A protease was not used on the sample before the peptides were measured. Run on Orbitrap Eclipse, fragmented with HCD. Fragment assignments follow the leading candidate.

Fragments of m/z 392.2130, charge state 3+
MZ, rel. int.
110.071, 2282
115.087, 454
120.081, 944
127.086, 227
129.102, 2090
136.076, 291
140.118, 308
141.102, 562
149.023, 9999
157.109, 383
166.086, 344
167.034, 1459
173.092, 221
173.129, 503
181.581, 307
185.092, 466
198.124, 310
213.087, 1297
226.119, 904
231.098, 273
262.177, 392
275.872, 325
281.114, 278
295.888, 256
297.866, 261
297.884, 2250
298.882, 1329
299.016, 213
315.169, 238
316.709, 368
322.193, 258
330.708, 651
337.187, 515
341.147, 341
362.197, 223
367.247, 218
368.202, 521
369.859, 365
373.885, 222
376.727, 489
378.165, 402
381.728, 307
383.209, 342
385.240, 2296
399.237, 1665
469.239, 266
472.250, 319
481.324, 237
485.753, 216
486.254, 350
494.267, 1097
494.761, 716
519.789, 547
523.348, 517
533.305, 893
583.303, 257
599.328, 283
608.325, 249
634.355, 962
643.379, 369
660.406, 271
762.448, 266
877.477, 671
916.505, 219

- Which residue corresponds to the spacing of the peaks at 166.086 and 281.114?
  The match is aspartate (D): gap 115.028, residue mass 115.027.

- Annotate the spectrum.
    166.086 y1 +F
  281.114 y2 +D
  378.165 y3 +P
  367.247 b3 +RPI
  523.348 b4 +R
  262.177 b4^2+
  660.406 b5 +H
  330.708 b5^2+
  399.237 b6^2+ +H
  643.379 b5-17
  322.193 b5-17^2+
  110.071 imm. H
  120.081 imm. F

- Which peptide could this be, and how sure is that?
  RPIRHHPDF - 99%

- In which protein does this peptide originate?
  Di-N-acetylchitobiase (CTBS, Q01459), residues 50 to 58.

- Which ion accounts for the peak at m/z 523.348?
  m/z 523.348 is assigned as b4, that is, the first 4 residues (RPIR), charge 1+.

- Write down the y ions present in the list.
  y1, y2 and y3.

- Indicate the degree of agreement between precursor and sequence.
  The calculated m/z is 392.2125, so the error is +1.4 ppm.